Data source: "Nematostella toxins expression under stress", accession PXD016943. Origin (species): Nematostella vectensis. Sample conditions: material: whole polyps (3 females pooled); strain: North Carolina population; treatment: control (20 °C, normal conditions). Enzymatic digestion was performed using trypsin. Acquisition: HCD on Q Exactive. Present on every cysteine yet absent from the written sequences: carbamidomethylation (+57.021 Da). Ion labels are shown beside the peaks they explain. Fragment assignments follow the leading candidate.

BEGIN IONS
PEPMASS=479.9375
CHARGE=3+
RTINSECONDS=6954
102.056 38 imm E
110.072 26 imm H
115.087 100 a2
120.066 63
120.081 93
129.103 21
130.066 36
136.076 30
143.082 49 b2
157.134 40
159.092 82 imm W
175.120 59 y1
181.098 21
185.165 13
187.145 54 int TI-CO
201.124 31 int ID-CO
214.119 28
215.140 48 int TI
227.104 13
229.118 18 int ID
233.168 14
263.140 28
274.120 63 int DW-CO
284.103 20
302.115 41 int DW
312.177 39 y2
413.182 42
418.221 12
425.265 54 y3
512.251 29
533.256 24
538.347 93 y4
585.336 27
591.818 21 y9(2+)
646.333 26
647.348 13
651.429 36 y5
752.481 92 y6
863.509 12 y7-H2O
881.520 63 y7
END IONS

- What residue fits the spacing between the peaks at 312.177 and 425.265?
  The distance between the peaks is 113.088, which fits the residue mass of leucine or isoleucine (L/I), 113.084.

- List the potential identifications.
  AAIDWETILLHR
Probability correct: 99%